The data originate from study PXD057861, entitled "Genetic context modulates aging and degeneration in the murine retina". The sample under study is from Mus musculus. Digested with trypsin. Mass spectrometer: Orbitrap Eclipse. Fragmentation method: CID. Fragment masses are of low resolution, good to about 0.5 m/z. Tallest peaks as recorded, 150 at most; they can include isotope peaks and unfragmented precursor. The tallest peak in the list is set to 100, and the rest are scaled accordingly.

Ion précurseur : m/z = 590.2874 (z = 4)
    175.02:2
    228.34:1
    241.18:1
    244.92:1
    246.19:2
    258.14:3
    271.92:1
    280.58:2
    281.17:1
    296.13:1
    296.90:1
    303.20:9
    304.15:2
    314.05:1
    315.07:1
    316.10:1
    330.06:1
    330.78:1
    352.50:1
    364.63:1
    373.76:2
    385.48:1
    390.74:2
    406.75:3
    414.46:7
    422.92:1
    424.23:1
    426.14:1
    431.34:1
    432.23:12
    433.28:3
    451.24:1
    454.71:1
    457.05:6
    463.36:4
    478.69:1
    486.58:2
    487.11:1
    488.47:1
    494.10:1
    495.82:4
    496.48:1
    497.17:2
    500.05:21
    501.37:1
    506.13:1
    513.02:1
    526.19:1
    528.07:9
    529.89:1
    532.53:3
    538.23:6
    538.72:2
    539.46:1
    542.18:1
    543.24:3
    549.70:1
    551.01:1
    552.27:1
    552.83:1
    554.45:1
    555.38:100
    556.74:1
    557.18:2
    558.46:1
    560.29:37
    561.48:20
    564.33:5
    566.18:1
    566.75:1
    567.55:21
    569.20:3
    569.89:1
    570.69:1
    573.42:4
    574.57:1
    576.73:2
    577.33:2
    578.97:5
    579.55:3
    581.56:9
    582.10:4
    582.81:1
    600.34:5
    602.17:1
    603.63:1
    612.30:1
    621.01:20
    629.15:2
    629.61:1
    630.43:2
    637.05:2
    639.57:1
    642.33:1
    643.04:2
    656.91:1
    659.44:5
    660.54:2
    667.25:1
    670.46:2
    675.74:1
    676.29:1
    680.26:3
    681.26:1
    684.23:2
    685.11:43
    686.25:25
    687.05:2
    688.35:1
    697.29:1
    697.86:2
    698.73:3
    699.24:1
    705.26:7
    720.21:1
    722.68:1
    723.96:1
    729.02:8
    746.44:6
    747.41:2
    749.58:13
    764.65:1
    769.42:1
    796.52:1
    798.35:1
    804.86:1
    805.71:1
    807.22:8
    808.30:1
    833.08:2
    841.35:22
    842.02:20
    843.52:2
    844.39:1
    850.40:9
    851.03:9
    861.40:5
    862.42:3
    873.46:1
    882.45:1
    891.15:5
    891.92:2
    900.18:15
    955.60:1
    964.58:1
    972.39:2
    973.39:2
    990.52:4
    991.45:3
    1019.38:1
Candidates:
  [TMTpro]-QHNQLEDAQEDSVQEGAR [0.99]
Formula: C89[13C]7H153N29[15N]2O38 | Calculated mass: 2357.1168 Da | Precursor error: +1.6 ppm | Intensity explained: 35% | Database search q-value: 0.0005 | Protein's organism: Mus musculus | Residues whose order the peaks leave open: Q1-E6, D7-A8, G16-R18
Identified fragments: 685.11 = b_9++, 560.29 = y_5, 841.35 = b_12-H2O++, 621.01 = b_8++, 900.18 = b_13++, 749.58 = b_10++, 432.23 = y_4, 850.40 = b_12++, 303.20 = y_3, 528.07 = b_6++, 807.22 = b_11++, 746.44 = y_7, 659.44 = y_6, 861.40 = y_8, 495.82 = y_9++, 990.52 = y_9, 862.42 = y_8 isotope, 991.45 = y_9 isotope, 747.41 = y_7 isotope, 660.54 = y_6 isotope